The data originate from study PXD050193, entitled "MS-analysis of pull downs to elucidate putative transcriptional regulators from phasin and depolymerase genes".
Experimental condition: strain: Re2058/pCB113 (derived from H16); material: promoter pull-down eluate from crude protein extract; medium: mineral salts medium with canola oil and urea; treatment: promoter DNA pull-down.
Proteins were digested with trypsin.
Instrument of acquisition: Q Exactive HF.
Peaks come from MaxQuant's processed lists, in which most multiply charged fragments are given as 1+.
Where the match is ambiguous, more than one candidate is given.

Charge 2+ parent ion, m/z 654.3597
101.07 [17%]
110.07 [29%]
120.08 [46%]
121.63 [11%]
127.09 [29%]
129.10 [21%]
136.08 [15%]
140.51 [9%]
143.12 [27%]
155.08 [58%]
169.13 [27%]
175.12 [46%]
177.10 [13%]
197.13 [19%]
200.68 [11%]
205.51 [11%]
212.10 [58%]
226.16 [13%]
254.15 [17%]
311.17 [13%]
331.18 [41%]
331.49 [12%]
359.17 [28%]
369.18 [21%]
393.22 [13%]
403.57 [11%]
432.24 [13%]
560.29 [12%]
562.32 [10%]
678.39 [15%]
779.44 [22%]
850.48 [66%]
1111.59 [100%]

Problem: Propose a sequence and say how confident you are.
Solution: VPGGFATTALAFR (confident, 99%)

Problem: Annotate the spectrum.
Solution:
120.08	immonium F
127.09	int. PG-28
155.08	int. PG
169.13	a(2)
175.12	y(1)
197.13	b(2)
212.10	int. PGG
226.16	a(3)
254.15	b(3)
359.17	int. PGGF
393.22	y(3)
779.44	y(7)
850.48	y(8)
1111.59	y(11)

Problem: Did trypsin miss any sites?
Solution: None present.

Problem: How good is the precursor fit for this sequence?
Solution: m/z calculated: 654.3590. Resulting error: +1.1 ppm.

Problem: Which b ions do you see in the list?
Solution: b2 and b3.

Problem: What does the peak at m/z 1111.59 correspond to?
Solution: The m/z 1111.59 peak is y(11), meaning the last 11 residues (GGFATTALAFR), charge 1+.